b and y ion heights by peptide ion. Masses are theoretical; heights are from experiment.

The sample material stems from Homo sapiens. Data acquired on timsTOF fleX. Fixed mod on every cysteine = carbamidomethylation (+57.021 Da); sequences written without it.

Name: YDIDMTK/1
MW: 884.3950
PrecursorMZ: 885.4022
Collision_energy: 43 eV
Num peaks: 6
279.0975 88 b2
494.2279 21 y4
607.3120 100 y5
638.2490 55 b5
722.3389 64 y6
739.2967 98 b6

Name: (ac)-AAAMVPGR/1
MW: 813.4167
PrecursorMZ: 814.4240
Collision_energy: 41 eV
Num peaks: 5
256.1292 51 b3
329.1932 47 y3
387.1697 100 b4
486.2381 35 b5
559.3021 40 y5

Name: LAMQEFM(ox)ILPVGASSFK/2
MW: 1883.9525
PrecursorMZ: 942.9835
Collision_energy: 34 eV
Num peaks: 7
444.2275 100 b4
573.2701 91 b5
792.4250 42 y8
867.3739 29 b7
980.4580 65 b8
1093.5420 47 b9
1441.7396 66 y13

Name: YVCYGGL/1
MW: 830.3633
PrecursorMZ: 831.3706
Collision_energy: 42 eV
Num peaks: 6
263.1390 100 b2
409.2082 37 y4
423.1697 49 b3
569.2388 47 y5
586.2330 36 b4
643.2545 70 b5